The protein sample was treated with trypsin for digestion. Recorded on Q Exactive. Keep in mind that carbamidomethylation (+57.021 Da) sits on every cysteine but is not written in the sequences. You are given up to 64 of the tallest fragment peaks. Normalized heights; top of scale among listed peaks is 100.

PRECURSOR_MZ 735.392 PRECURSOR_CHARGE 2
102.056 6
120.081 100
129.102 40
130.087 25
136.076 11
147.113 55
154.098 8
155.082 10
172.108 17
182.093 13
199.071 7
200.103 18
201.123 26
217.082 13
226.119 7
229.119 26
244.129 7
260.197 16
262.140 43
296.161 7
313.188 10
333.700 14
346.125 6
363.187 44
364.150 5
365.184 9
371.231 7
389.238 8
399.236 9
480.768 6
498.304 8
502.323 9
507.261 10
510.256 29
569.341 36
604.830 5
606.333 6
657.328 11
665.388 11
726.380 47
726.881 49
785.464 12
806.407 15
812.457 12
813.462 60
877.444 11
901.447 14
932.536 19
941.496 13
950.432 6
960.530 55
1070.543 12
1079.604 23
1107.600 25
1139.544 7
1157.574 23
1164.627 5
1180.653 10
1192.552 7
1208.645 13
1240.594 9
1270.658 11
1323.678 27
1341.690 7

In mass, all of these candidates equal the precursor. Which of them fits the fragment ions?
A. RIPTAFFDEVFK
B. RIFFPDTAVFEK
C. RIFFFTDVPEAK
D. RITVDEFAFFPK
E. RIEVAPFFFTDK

Choose E, RIEVAPFFFTDK.

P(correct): 99%
Identified fragments: immonium E (102.056) | immonium F (120.081) | y1-H2O (129.102) | y1-NH3 (130.087) | y1 (147.113) | internal TD-H2O (199.071) | internal EV-CO (201.123) | internal TD (217.082) | internal EV (229.119) | y2-H2O (244.129) | y2 (262.140) | b6++ (333.700) | y3 (363.187) | internal FTD (364.150) | b3 (399.236) | b8++ (480.768) | b4 (498.304) | y4 (510.256) | b5 (569.341) | b10++ (604.830) | y5 (657.328) | precursor-NH3++ (726.881) | a7 (785.464) | b7 (813.462) | y7 (901.447) | a8 (932.536) | b8 (960.530) | a9 (1079.604) | b9 (1107.600) | a10 (1180.653) | b10 (1208.645) | b11 (1323.678)
Probable co-eluting peptide: QALSEEFYLELK, 2+, precursor 735.38. Ions: b2 (200.103) | y2 (260.197) | b3 (313.188) | y3 (389.238) | y4 (502.323) | y5 (665.388) | y6 (812.457) | y7 (941.496) | y8 (1070.543) | y9 (1157.574) | y10 (1270.658) | y11 (1341.690)